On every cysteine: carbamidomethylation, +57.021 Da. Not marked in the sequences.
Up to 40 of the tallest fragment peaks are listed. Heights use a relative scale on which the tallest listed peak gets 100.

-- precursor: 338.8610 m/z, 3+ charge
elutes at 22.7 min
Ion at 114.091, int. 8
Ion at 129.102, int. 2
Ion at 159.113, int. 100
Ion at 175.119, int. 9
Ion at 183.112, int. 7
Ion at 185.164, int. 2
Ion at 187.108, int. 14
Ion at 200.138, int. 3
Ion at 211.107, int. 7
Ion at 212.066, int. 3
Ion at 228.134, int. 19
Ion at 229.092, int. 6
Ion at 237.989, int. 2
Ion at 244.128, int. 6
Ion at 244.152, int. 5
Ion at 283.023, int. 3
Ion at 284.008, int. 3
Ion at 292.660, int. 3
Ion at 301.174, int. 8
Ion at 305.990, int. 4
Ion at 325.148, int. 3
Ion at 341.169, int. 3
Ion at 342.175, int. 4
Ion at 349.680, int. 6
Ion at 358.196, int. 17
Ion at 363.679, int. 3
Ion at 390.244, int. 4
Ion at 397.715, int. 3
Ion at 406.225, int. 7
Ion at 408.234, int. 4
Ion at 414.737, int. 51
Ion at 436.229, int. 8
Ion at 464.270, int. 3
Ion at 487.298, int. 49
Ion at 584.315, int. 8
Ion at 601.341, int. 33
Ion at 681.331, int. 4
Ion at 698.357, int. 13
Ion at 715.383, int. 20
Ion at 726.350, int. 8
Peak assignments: a2 (159.11), y1 (175.12), b2 (187.11), internal LN-CO (200.14), internal LN (228.13), internal NN (229.09), y4++ (244.15), y5-NH3++ (292.66), y5++ (301.17), internal LNN (342.18), y6-NH3++ (349.68), y6++ (358.20), y3 (390.24), y7-NH3++ (406.23), y7++ (414.74), y8++ (464.27), y4 (487.30), y5-NH3 (584.32), y5 (601.34), y6-NH3 (698.36), y6 (715.38)
Likeliest peptide: SVLNNPSKR - almost certain
Molecular formula: C42H75N15O14
Calculated monoisotopic mass: 1013.5618 Da
Error: -0.6 ppm
Protein's organism: Homo sapiens
Residues whose order the peaks leave open: S7-K8

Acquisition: The sample derives from Homo sapiens. Proteolytic enzyme: trypsin. Precursor fragmentation: HCD.